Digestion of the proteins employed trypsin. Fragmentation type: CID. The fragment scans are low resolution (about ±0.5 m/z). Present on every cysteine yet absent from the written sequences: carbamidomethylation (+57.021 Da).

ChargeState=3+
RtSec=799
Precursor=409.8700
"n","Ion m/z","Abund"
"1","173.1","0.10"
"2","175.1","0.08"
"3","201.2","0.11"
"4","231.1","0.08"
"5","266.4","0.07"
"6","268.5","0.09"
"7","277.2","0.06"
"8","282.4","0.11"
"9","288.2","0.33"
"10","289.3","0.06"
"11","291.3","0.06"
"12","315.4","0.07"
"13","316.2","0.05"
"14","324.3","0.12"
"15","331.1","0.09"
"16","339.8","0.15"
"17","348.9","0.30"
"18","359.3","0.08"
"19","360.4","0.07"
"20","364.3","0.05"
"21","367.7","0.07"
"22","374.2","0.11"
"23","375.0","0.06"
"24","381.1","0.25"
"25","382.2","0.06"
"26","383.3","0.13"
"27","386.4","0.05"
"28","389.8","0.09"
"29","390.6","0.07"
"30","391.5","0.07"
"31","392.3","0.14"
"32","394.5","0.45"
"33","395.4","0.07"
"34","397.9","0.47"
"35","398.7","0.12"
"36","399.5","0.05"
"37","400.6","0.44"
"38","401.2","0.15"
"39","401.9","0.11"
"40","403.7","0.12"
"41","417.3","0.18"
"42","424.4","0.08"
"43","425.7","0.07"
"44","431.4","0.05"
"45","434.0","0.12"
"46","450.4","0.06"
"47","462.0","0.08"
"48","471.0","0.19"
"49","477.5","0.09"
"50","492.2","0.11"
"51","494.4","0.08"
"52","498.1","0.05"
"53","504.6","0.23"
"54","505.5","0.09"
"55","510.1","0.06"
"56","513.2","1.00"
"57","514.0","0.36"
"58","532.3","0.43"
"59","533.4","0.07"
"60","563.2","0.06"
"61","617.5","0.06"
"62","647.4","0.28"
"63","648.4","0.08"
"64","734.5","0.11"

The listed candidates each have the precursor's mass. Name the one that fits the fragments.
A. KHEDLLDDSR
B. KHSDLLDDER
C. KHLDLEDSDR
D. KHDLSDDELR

Choose D, KHDLSDDELR. b and y ions matched: 7 for A, 6 for B, 7 for C and 15 for D.

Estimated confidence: firm
Identified fragments:
y1+: 175.1
b2+: 266.4
b5-H2O++: 282.4
y2+: 288.2
b5++: 291.3
y5++: 324.3
b6-H2O++: 339.8
b6++: 348.9
b3+: 381.1
b3+ isotope: 382.2
y3+: 417.3
y7++: 424.4
b8++: 471.0
b4+: 494.4
y4+: 532.3
y4+ isotope: 533.4
y5+: 647.4
y5+ isotope: 648.4
y6+: 734.5